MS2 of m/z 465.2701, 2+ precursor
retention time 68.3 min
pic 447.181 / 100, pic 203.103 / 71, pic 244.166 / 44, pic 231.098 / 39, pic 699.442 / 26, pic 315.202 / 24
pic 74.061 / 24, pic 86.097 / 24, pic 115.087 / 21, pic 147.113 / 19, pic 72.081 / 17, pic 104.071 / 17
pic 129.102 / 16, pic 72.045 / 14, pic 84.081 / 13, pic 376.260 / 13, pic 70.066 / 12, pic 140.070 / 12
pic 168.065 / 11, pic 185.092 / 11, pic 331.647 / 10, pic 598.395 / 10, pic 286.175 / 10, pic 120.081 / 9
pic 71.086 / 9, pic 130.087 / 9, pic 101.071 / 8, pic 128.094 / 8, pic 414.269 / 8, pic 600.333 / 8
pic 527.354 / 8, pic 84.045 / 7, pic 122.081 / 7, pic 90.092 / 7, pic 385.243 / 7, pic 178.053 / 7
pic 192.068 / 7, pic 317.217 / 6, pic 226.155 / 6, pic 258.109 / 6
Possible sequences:
- TETALVAPK	0.99
Modified residues: none | Monoisotopic mass: 928.5229 Da | Stretches of unproven order: T1-E2
Peak assignments: 147.113 [y1] | 244.166 [y2] | 315.202 [y3] | 414.269 [y4] | 527.354 [y5] | 598.395 [y6] | 699.442 [y7] | 231.098 [b2] | 129.102 [y1-H2O] | 130.087 [y1-NH3] | 226.155 [y2-H2O] | 74.061 [a1] | 203.103 [a2] | 286.175 [int(TAL)] | 385.243 [int(TALV)] | 70.066 [imm(P)] | 72.081 [imm(V)] | 84.045 [imm(E-H2O)] | 84.081 [imm(K-NH3)] | 86.097 [imm(L/I)]

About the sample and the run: organism=Desulfovibrio ferrophilus. Sample conditions: strain: IS5; material: whole cells. The digestion used trypsin. Data acquired on Q Exactive HF.